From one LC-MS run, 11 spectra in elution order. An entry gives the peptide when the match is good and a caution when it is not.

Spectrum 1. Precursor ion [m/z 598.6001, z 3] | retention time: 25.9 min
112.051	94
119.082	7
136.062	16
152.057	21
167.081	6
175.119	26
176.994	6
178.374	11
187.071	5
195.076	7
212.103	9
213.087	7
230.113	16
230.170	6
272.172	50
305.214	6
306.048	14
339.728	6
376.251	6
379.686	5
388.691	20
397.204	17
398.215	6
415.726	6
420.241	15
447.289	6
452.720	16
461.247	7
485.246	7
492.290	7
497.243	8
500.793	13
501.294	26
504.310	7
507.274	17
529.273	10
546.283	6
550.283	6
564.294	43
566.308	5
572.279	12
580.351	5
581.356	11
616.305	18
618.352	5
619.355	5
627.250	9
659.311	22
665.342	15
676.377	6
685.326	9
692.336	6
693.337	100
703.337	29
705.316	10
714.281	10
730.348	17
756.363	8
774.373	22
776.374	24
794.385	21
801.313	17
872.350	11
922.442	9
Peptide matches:
* [TMTpro]-DSGETQASSSTS[Phospho]PR, 90%
What each peak is: 693.337 (b4), 272.172 (y2), 564.294 (b3), 703.337 (y7-98), 175.119 (y1), 776.374 (b5-18), 774.373 (y8-98), 794.385 (b5), 616.305 (y6-98), 507.274 (b2), 801.313 (y7), 230.113 (int TQ), 665.342 (a4), 420.241 (b1), 872.350 (y8), 714.281 (y6), 529.273 (y5-98), 922.442 (b6), 627.250 (y5), 212.103 (int TQ-18), 305.214 (intact tag), 546.283 (b3-18), 187.071 (int GE)

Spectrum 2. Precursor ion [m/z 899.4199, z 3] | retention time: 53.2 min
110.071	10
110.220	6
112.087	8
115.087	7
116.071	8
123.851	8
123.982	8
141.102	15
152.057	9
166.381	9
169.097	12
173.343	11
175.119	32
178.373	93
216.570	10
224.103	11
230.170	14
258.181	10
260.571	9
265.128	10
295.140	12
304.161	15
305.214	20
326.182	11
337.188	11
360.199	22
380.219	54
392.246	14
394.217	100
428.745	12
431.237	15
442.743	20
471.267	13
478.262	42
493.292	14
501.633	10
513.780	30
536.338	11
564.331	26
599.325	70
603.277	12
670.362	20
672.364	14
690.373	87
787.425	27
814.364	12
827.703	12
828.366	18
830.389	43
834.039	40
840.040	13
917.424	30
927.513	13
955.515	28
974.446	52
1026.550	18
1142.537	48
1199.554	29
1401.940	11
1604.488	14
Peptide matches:
* [TMTpro]-STAGS[Phospho]PPAAAGSGTGPAGSC[Carbamidomethyl]APAAGAGR, 99%
What each peak is: 690.373 (b5-98), 599.325 (y7), 974.446 (y11), 1142.537 (y13), 830.389 (y9), 175.119 (y1), 917.424 (y10), 1199.554 (y14), 955.515 (b8-98), 787.425 (b6-98), 564.331 (b3), 360.199 (y4), 305.214 (intact tag), 670.362 (y8), 1026.550 (b9-98), 141.102 (int PA-28), 431.237 (y5), 392.246 (b1), 493.292 (b2), 169.097 (int PA), 337.188 (int PPAA), 536.338 (a3), 112.087 (immonium R-17)

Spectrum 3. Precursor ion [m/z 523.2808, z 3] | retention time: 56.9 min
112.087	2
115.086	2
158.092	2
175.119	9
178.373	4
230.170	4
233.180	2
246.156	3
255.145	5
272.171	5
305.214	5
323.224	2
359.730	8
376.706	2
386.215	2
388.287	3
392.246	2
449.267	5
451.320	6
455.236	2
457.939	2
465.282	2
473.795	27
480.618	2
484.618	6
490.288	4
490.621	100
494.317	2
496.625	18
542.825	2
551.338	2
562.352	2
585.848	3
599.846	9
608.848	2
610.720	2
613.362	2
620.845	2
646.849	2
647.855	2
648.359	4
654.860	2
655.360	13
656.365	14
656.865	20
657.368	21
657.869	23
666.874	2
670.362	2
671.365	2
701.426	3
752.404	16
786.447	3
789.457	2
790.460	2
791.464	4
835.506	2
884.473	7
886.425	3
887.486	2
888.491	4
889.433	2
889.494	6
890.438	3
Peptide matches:
* [TMTpro]-GSIRPSIS[Phospho]NPR, 85%
* [TMTpro]-GSIRPS[Phospho]ISNPR, 10%
The peaks do not settle the modification site.
What each peak is, assuming the first: 490.621 (precursor-98^3+), 752.404 (y7-98), 175.119 (y1), 599.846 (b9-98^2+), 359.730 (b4^2+), 255.145 (y2-17), 272.171 (y2), 305.214 (intact tag), 449.267 (b2), 701.426 (b4-17), 562.352 (b3), 376.706 (y7-98^2+), 542.825 (b8-98^2+), 386.215 (y3), 158.092 (y1-17), 112.087 (immonium R-17), 455.236 (y4-98)

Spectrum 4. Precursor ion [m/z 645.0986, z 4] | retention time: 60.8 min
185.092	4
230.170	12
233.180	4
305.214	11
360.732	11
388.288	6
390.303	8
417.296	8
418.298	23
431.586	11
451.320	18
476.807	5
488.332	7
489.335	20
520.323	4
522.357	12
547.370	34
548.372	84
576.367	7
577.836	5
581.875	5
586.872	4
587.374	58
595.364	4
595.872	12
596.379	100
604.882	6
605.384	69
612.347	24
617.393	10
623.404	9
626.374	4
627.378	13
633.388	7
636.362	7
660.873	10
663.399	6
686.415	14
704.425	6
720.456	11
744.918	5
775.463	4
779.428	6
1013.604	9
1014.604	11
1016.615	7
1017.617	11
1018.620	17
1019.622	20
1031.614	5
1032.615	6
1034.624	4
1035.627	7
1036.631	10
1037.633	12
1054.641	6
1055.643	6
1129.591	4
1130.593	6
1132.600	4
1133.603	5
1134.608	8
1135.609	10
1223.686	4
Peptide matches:
* [TMTpro]-K[TMTpro]SQSDS[Phospho]PPASPSPTAK[TMTpro], 98%
What each peak is: 612.347 (b6-98^2+), 451.320 (y1), 522.357 (y2), 720.456 (y4), 360.732 (y4^2+), 305.214 (intact tag), 660.873 (b7-98^2+), 623.404 (y3), 577.836 (b5^2+), 476.807 (b3^2+), 744.918 (b9-98^2+), 520.323 (b4^2+), 1223.686 (b6-98)

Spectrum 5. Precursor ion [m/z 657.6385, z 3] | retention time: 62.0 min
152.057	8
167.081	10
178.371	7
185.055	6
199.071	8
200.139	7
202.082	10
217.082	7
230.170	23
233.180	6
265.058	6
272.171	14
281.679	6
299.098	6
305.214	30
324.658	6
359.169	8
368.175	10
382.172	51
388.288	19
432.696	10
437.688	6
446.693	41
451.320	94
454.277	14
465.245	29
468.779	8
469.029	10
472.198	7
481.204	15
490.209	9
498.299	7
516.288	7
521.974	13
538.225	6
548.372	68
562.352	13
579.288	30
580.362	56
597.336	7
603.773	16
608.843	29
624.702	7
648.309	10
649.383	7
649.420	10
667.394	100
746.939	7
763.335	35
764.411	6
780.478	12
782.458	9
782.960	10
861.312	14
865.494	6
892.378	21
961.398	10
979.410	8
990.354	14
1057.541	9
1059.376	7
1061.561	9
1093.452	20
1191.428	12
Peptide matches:
* [TMTpro]-C[Carbamidomethyl]NS[Phospho]DESNLSEK[TMTpro], 99%
What each peak is: 667.394 (y3), 451.320 (y1), 580.362 (y2), 763.335 (b4-98), 305.214 (intact tag), 579.288 (b2), 465.245 (b1), 892.378 (b5-98), 1093.452 (b7-98), 990.354 (b5), 861.312 (b4), 562.352 (y2-18), 780.478 (y4), 1191.428 (b7), 648.309 (b3-98), 202.082 (int SN), 979.410 (b6-98), 199.071 (int ES-18), 217.082 (int ES), 1059.376 (b6-18), 649.383 (y3-18), 281.679 (y2-18^2+)

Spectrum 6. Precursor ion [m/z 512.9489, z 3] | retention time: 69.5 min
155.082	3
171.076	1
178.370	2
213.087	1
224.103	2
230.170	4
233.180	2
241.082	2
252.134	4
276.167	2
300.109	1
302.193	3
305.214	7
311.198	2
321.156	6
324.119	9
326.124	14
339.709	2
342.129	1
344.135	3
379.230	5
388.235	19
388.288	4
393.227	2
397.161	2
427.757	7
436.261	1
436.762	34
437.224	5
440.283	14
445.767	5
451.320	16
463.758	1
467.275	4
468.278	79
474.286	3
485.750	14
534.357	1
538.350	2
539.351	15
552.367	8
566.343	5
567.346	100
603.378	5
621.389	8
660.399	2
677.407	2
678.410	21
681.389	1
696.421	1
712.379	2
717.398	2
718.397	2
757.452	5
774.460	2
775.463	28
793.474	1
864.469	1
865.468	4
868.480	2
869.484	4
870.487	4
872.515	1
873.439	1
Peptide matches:
* [TMTpro]-YVPPGS[Phospho]TK[TMTpro], 98%
What each peak is: 567.346 (b2), 468.278 (b1), 436.762 (y6-98^2+), 775.463 (y5-98), 678.410 (y4-98), 388.235 (y5-98^2+), 451.320 (y1), 539.351 (a2), 440.283 (a1), 485.750 (y6^2+), 552.367 (y2), 621.389 (y3-98), 305.214 (intact tag), 437.224 (y5^2+), 252.134 (int PPG), 155.082 (int PG), 339.709 (y4-98^2+), 311.198 (y3-98^2+), 534.357 (y2-18), 873.439 (y5), 872.515 (y6-98)

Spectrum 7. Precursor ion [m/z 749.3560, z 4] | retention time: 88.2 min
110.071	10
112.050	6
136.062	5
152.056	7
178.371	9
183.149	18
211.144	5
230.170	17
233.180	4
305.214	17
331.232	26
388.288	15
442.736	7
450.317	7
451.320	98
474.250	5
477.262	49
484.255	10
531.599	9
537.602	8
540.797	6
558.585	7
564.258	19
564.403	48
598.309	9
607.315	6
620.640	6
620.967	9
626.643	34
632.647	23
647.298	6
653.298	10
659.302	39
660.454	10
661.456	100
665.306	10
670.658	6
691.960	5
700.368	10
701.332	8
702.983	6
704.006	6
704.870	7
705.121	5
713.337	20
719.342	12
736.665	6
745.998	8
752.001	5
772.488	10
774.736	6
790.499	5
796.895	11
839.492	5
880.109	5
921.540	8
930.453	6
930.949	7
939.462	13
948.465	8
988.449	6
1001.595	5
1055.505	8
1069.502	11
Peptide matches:
* [TMTpro]-GDHNRT[Phospho]LDRS[Phospho]GDLGDMEPLK[TMTpro], 99%
What each peak is: 661.456 (y3), 451.320 (y1), 477.262 (b2), 564.403 (y2), 331.232 (y3^2+), 183.149 (int PL-28), 305.214 (intact tag), 484.255 (b6-98^2+), 772.488 (y4-18), 110.071 (immonium H), 598.309 (b8-98^2+), 921.540 (y5), 442.736 (b5^2+), 988.449 (b15-98^2+), 540.797 (b7-98^2+), 647.298 (b8^2+), 211.144 (int PL), 790.499 (y4), 691.960 (b15^3+)

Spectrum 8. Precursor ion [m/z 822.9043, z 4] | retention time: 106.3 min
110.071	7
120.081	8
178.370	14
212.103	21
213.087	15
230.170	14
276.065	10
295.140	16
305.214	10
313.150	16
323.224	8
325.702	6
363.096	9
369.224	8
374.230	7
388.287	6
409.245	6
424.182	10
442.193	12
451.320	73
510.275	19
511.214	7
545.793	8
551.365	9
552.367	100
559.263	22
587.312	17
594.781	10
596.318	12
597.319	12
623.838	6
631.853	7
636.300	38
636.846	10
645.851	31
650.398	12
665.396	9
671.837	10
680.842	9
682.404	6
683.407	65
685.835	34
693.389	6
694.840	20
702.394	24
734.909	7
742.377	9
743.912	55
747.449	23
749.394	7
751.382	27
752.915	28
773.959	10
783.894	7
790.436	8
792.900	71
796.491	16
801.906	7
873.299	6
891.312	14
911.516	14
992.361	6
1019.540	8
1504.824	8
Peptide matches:
* [TMTpro]-S[Phospho]SRLSSDATVLTPNTESSC[Carbamidomethyl]DLMTK[TMTpro], 40%
* [TMTpro]-SSRLS[Phospho]SDATVLTPNTESSC[Carbamidomethyl]DLMTK[TMTpro], 30%
* [TMTpro]-SS[Phospho]RLSSDATVLTPNTESSC[Carbamidomethyl]DLMTK[TMTpro], 20%
The peaks do not settle the modification site.
What each peak is, assuming the first: 552.367 (y2), 451.320 (y1), 792.900 (b12-18^2+), 683.407 (y3), 636.300 (b9-18^2+), 685.835 (b10-18^2+), 645.851 (b10-98^2+), 752.915 (b12-98^2+), 751.382 (b11^2+), 702.394 (b11-98^2+), 559.263 (b7^2+), 212.103 (int PN), 694.840 (b10^2+), 510.275 (b7-98^2+), 313.150 (int TPN), 295.140 (int TPN-18), 796.491 (y4), 911.516 (y5), 442.193 (int PNTE), 596.318 (b9-98^2+), 276.065 (int C[Carbamidomethyl]D), 305.214 (intact tag), 594.781 (b8^2+), 742.377 (b11-18^2+), 363.096 (int SC[Carbamidomethyl]D), 665.396 (y3-18), 1019.540 (b7-98), 545.793 (b8-98^2+), 1504.824 (b12-98), 801.906 (b12^2+), 409.245 (b5-98^2+)

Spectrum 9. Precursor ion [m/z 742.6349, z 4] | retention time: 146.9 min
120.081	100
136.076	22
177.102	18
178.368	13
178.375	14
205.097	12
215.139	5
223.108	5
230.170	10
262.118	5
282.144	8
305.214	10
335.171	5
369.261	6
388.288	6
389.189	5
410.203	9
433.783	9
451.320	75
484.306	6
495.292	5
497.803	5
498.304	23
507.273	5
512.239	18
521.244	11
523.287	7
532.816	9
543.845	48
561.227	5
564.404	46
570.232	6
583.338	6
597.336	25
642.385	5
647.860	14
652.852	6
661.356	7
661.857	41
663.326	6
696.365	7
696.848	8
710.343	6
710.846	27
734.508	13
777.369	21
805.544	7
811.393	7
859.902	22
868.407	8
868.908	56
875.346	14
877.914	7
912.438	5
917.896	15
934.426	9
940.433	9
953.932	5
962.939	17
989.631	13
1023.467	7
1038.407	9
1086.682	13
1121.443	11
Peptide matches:
* [TMTpro]-SDS[Phospho]SGGYTLSDVIQSPPSAGLLK[TMTpro], 45%
* [TMTpro]-SDSS[Phospho]GGYTLSDVIQSPPSAGLLK[TMTpro], 40%
The peaks do not settle the modification site.
What each peak is, assuming the first: 451.320 (y1), 543.845 (y8^2+), 564.404 (y2), 136.076 (immonium Y), 777.369 (b6-98), 875.346 (b6), 989.631 (y7), 1086.682 (y8), 734.508 (y4), 1121.443 (b8-18), 305.214 (intact tag), 1038.407 (b7), 940.433 (b7-98), 410.203 (int QSPP), 282.144 (int SPP), 805.544 (y5), 523.287 (int PPSAGL), 663.326 (b4-98), 642.385 (y10-18^2+), 507.273 (b2)

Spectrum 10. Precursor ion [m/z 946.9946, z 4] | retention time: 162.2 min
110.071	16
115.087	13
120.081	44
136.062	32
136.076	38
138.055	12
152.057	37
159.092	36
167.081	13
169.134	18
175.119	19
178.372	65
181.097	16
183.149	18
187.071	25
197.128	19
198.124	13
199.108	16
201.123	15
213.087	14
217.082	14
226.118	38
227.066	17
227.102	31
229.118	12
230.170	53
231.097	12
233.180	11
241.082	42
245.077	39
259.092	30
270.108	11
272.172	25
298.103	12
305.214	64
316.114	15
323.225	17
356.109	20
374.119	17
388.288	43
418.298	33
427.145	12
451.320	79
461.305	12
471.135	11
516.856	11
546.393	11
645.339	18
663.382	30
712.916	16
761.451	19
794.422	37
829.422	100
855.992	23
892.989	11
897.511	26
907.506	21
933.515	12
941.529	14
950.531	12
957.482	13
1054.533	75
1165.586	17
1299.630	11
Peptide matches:
* [TMTpro]-IMNMIEEIK[TMTpro]T[Phospho]PISTPVSGTPQPSPMIER, 60%
* [TMTpro]-IMNMIEEIK[TMTpro]TPIST[Phospho]PVSGTPQPSPMIER, 10%
* [TMTpro]-IMNMIEEIK[TMTpro]TPIS[Phospho]TPVSGTPQPSPMIER, 5%
* [TMTpro]-IMNMIEEIK[TMTpro]TPISTPVSGT[Phospho]PQPSPMIER, 5%
The peaks do not settle the modification site.
What each peak is, assuming the first: 829.422 (y7), 1054.533 (y9), 305.214 (intact tag), 794.422 (b4), 418.298 (b1), 663.382 (b3), 897.511 (b10-98^2+), 855.992 (b9^2+), 907.506 (b5), 175.119 (y1), 645.339 (y5), 1165.586 (b7), 957.482 (y8), 1299.630 (y12)

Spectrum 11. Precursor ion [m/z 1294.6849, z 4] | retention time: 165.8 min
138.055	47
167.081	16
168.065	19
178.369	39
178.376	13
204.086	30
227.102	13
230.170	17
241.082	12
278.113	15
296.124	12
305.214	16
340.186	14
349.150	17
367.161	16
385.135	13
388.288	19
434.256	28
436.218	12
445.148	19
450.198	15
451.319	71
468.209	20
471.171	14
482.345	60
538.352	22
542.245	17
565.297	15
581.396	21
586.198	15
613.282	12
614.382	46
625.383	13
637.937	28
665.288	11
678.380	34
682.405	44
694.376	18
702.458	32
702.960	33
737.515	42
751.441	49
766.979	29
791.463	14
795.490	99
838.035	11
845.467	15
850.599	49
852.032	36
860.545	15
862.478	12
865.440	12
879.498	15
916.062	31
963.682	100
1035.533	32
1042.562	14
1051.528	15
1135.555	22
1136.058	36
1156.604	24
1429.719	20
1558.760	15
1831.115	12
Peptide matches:
* [TMTpro]-K[TMTpro]IIPTLEEGLQLPS[Phospho]PTATSQLPLESDAVEC[Carbamidomethyl]LNYQHYK[TMTpro], 70%
* [TMTpro]-K[TMTpro]IIPTLEEGLQLPSPTATS[Phospho]QLPLESDAVEC[Carbamidomethyl]LNYQHYK[TMTpro], 15%
* [TMTpro]-K[TMTpro]IIPTLEEGLQLPSPT[Phospho]ATSQLPLESDAVEC[Carbamidomethyl]LNYQHYK[TMTpro], 5%
* [TMTpro]-K[TMTpro]IIPTLEEGLQLPSPTAT[Phospho]SQLPLESDAVEC[Carbamidomethyl]LNYQHYK[TMTpro], 5%
The peaks do not settle the modification site.
What each peak is, assuming the first: 963.682 (b3), 795.490 (b9^2+), 451.319 (y1), 482.345 (b3^2+), 850.599 (b2), 751.441 (y3), 614.382 (y2), 737.515 (b1), 852.032 (b10^2+), 1136.058 (y16^2+ iso1), 702.960 (b7^2+ iso1), 702.458 (b7^2+), 916.062 (b11^2+), 766.979 (b8^2+), 637.937 (b6^2+), 1156.604 (y6), 1135.555 (y16^2+), 581.396 (b5^2+), 1429.719 (y8), 542.245 (int PLESD), 305.214 (intact tag), 879.498 (y4), 1558.760 (y9), 278.113 (int NY), 1042.562 (y5), 340.186 (int PLE), 862.478 (y4-17), 613.282 (int PLESDA), 1831.115 (b11)

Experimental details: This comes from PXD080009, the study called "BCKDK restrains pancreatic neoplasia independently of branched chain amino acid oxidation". The specimen is from Mus musculus. Recorded for this sample: material: pancreas tissue; extract: phosphopeptide enrichment (Fe-NTA). The digestion used trypsin. Instrument and fragmentation method: Orbitrap Fusion Lumos, HCD.